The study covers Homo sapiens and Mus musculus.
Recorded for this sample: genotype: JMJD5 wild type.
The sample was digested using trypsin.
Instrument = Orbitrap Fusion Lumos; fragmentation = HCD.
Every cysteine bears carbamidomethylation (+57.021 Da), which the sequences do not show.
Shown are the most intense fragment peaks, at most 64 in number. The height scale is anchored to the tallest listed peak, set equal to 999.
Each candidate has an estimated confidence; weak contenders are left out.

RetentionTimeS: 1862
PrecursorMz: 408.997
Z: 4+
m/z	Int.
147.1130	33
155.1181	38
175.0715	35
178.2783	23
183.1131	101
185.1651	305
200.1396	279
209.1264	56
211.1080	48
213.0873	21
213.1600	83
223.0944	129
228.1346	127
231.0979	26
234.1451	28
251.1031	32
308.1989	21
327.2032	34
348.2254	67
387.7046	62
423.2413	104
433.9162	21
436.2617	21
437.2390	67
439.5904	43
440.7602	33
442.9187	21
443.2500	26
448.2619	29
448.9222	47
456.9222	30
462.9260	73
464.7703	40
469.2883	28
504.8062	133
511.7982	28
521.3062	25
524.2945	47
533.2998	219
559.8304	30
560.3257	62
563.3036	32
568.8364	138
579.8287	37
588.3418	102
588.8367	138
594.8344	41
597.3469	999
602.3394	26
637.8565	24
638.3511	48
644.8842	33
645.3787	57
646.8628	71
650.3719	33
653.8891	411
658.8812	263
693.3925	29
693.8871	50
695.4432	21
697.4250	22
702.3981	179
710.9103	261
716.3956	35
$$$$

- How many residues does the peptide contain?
  Its length is 14 residues.

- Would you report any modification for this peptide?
  No, none.

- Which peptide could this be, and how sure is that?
  VLNLGQALERRVHK, probability 99%

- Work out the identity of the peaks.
  y1 = 147.1130, a2 = 185.1651, internal LN-CO = 200.1396, b2 = 213.1600, internal LN = 228.1346, b3 = 327.2032, y5(2+) = 348.2254, y11(3+) = 436.2617, y7(2+) = 469.2883, y8(2+) = 504.8062, y9-H2O(2+) = 559.8304, y9-NH3(2+) = 560.3257, y9(2+) = 568.8364, y10-H2O(2+) = 588.3418, y10-NH3(2+) = 588.8367, y10(2+) = 597.3469, y11-H2O(2+) = 644.8842, y11-NH3(2+) = 645.3787, y11(2+) = 653.8891, y5 = 695.4432, y12-NH3(2+) = 702.3981, y12(2+) = 710.9103

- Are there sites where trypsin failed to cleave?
  The enzyme failed to cut after R10 and R11, giving a count of 2.